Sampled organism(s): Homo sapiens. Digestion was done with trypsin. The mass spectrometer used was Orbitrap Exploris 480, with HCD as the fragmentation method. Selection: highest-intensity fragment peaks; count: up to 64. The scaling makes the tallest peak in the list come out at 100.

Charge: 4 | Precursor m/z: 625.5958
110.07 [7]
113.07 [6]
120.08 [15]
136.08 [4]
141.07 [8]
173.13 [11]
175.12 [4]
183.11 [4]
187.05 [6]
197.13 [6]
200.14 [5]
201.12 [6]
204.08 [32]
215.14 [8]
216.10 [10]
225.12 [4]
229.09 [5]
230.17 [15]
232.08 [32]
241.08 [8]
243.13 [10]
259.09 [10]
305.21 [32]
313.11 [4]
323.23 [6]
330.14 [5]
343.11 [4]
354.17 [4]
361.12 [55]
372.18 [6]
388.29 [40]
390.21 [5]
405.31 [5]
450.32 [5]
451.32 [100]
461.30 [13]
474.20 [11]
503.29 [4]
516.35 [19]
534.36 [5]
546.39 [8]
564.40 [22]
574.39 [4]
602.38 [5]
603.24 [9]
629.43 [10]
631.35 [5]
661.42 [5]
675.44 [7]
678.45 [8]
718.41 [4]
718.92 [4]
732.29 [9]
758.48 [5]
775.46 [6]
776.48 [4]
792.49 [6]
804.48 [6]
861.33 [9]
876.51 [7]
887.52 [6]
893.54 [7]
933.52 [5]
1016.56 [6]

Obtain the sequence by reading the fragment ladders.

Taking the precursor at m/z 625.5958 with its charge of 4+, we get a neutral mass of 2498.354 Da.

y series, C-terminal residue first, counted from water plus a proton (19.018):
y1 451.32: +432.30 = K(+304.21)
y2 564.40: +113.08 = L/I
y3 678.45: +114.05 = N
y4 792.49: +114.04 = N
y5 893.54: +101.05 = T
Last y ion to MH+: 1605.82 = residues left unassigned

b-ion series, N-terminus onward, starting at 1.007 (a proton):
b2 232.08: +231.07 = maybe A + C(+57.02); order not shown
b3 361.12: +129.04 = E
b4 474.20: +113.08 = L/I
b5 603.24: +129.04 = E
b6 732.29: +129.05 = E
b7 861.33: +129.04 = E

From b 861.33, y 893.54 and the neutral mass: 745.50 = residues left unassigned

Reading, N- to C-terminus: {231.07}ELEEE{745.50}TNNLK(+304.21) (unresolved stretches are given as masses). Each L may be isoleucine.

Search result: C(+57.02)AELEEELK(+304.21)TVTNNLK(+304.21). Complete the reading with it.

231.07: C(+57.02)A, 231.068 by calculation
745.50: LK(+304.21)TV, 745.502 by calculation
The whole peptide comes to 2498.355 Da, against 2498.354 measured.

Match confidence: secure
Peak identities:
  451.32 y1
  361.12 b3
  232.08 b2
  204.08 a2
  305.21 intact tag
  564.40 y2
  516.35 internal K(+304.21)T-H2O
  474.20 b4
  173.13 internal TV-CO
  259.09 internal EE
  243.13 internal EL
  216.10 internal TN
  603.24 b5
  732.29 b6
  861.33 b7
  241.08 internal EE-H2O
  678.45 y3
  215.14 internal EL-CO
  546.39 y2-H2O
  876.51 y5-NH3
  893.54 y5
  675.44 internal ELK(+304.21)
  775.46 y4-NH3
  804.48 internal EELK(+304.21)
  201.12 internal TV
  372.18 internal ELE
  792.49 y4
  534.36 internal K(+304.21)T
  229.09 internal NN
  661.42 y3-NH3
  330.14 internal TNN
  225.12 internal EL-H2O
  183.11 internal TV-H2O
  343.11 b3-H2O
  776.48 internal ELK(+304.21)T
  354.17 internal ELE-H2O